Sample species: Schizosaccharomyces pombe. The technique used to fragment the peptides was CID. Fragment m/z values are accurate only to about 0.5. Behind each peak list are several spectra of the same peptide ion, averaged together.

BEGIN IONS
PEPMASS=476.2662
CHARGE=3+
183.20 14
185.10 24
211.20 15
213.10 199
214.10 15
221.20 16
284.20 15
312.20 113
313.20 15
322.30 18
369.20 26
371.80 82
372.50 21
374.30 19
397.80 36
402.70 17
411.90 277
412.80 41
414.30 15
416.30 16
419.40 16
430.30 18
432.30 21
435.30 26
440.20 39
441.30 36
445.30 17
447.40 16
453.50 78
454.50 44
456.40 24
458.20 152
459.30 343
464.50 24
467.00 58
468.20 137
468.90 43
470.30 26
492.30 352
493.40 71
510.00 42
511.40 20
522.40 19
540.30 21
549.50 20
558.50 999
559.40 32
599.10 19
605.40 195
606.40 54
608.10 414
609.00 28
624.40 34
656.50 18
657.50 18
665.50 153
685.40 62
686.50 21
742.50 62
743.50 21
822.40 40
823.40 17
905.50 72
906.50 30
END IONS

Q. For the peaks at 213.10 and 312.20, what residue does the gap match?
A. A residue mass of 99.07, that of valine (V), matches the observed gap of 99.10.

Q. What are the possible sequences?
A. PDVPIYHIGIFR
ID confidence: 99%

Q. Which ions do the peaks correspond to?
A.
558.50,y9 2+
608.10,y10 2+
492.30,y4
459.30,b8-H2O 2+
411.90,b7 2+
213.10,b2
605.40,y5
665.50,y11 2+
468.20,b8 2+
312.20,b3
371.80,y6 2+
453.50,y7 2+
905.50,y7
493.40,y4 13C
685.40,b6
742.50,y6
606.40,y5 13C
510.00,y8 2+
822.40,b7
906.50,y7 13C
435.30,y3
185.10,a2
743.50,y6 13C
686.50,b6 13C
823.40,b7 13C

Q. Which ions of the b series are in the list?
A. b2, b3, b6, b7 and b8.

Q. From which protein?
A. Putative uracil phosphoribosyltransferase urg2 (urg2, Q9US43), residues 89 to 100.

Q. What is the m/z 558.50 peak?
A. m/z 558.50 represents y9 2+, namely the last 9 residues (PIYHIGIFR), charge 2+.

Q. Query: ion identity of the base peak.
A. m/z 558.50 is labelled y9 2+, which refers to the last 9 residues (PIYHIGIFR), charge 2+.